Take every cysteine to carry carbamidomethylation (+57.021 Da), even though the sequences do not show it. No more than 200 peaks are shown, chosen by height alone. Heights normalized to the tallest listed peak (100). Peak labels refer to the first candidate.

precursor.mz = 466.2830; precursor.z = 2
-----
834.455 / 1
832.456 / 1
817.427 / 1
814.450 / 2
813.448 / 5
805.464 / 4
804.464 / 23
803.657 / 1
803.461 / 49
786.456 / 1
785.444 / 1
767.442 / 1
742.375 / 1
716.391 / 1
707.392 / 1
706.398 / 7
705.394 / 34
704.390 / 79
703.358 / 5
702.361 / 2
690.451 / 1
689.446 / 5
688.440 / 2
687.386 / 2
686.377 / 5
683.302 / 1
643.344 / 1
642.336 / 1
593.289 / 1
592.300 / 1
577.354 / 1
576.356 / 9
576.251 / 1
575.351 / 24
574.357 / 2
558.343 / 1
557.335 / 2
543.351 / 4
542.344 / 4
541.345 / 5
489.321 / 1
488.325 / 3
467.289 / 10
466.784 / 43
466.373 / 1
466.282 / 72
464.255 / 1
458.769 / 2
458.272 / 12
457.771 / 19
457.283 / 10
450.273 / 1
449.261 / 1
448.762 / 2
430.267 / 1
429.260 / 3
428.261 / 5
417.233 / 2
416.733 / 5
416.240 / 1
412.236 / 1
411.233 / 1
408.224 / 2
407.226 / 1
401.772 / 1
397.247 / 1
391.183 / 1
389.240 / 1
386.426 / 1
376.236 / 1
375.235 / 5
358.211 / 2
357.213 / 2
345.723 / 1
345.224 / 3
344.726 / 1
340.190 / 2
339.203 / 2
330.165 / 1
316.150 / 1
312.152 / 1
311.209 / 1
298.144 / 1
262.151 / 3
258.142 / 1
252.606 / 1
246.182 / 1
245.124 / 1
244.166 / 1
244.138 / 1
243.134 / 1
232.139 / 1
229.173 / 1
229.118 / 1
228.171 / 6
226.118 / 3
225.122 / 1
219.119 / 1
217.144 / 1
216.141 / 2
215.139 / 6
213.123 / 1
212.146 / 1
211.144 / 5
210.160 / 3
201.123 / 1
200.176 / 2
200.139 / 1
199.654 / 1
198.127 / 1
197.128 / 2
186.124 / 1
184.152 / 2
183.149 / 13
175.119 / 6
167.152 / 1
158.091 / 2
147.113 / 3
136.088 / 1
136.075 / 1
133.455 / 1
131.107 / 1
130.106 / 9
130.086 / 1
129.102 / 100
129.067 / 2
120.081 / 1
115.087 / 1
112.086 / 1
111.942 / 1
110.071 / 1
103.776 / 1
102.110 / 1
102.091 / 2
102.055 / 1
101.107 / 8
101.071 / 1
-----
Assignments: 175.119 [y1+ +R]; 262.151 [y2+ +S]; 375.235 [y3+ +L]; 575.351 [y5+ +SL]; 704.390 [y6+ +E]; 803.461 [y7+ +V]; 228.171 [b2+ +KV]; 357.213 [b3+ +E]; 557.335 [b5+ +SL]; 158.091 [y1-NH3+]; 244.138 [y2-H2O+]; 245.124 [y2-NH3+]; 358.211 [y3-NH3+]; 686.377 [y6-H2O+]; 785.444 [y7-H2O+]; 210.160 [b2-H2O+]; 211.144 [b2-NH3+]; 339.203 [b3-H2O+]; 340.190 [b3-NH3+]; 101.107 [a1+]; 200.176 [a2+]; 457.771 [p-NH3++]; 466.282 [p++]; 201.123 [int SL]; 229.118 [int VE]; 312.152 [int ESL-H2O]; 316.150 [int VES]; 330.165 [int ESL]; 102.055 [immonium E]; 112.086 [immonium R-NH3]; 102.110 [a1+ iso1]; 212.146 [b2-NH3+ iso1]; 229.173 [b2+ iso1]; 376.236 [y3+ iso1]; 458.272 [p-NH3++ iso1]; 458.769 [p-NH3++ iso2]; 466.784 [p++ iso1]; 467.289 [p++ iso2]; 558.343 [b5+ iso1]; 576.356 [y5+ iso1]; 577.354 [y5+ iso2]; 687.386 [y6-H2O+ iso1]; 705.394 [y6+ iso1]; 706.398 [y6+ iso2]; 804.464 [y7+ iso1]; 805.464 [y7+ iso2]
Putative IDs:
1) KVESLLSR (confidence 99%)
Error: +1.7 ppm
Matched intensity: 63%
Backbone bonds with an ion: 6 of 7
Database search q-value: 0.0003
Precursor neutral mass: 930.551 Da

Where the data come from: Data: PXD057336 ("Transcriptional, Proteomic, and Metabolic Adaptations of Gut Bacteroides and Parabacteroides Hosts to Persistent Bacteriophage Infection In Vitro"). Peptides were produced with trypsin as the protease. MS instrument: Orbitrap Exploris 480 | fragmentation: HCD.